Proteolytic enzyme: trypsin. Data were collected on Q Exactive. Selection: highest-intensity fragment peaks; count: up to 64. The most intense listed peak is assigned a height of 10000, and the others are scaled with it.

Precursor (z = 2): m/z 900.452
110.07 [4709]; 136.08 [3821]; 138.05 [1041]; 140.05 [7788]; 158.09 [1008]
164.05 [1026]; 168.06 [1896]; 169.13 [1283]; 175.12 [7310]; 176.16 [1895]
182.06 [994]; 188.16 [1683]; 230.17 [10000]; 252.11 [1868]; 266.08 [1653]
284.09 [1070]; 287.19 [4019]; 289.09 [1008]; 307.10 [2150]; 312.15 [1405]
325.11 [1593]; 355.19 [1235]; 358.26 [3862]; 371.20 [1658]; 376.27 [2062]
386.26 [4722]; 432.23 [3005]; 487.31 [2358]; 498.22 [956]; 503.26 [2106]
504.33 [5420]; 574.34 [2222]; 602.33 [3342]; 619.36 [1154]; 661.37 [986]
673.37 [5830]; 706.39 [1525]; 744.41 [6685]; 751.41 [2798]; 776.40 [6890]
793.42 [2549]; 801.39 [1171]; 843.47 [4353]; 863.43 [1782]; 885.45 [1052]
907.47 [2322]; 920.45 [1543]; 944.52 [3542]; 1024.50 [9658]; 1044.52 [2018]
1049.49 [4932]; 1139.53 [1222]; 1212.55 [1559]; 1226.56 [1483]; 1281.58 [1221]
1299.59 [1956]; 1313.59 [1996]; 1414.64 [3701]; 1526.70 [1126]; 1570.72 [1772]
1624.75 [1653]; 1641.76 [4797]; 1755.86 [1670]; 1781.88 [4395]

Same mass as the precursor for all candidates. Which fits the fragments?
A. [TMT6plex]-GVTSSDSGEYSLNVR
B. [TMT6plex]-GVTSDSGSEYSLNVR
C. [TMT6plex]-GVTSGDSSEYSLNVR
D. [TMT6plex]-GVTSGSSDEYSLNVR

[TMT6plex]-GVTSSDSGEYSLNVR, option A. The b and y ion matches total 19 for A, 16 for B, 14 for C and 14 for D.

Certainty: confident
Interpreted peaks:
175.12 → y1
751.41 → y6
1024.50 → y9
1139.53 → y10
1226.56 → y11
1313.59 → y12
1414.64 → y13
287.19 → b1
386.26 → b2
487.31 → b3
574.34 → b4
661.37 → b5
776.40 → b6
863.43 → b7
920.45 → b8
1049.49 → b9
1212.55 → b10
1299.59 → b11
1526.70 → b13
158.09 → y1-17
371.20 → y3-17
1281.58 → b11-18
358.26 → a2
136.08 → immonium Y
230.17 → whole tag